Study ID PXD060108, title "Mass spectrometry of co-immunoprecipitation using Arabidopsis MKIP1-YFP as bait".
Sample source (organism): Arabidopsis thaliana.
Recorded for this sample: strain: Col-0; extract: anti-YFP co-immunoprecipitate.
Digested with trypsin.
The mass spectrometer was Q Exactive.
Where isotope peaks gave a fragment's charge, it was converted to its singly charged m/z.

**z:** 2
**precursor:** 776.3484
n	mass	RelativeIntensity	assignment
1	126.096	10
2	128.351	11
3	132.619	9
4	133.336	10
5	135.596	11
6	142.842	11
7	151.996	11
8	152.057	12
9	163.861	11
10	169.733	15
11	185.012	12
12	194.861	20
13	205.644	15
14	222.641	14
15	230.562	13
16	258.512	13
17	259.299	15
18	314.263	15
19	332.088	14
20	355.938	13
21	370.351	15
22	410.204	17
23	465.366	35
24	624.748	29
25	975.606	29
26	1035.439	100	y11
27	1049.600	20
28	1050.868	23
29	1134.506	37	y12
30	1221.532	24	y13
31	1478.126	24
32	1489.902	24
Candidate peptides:
1. ASTASVGDGGQSSNDAK: about even, 60%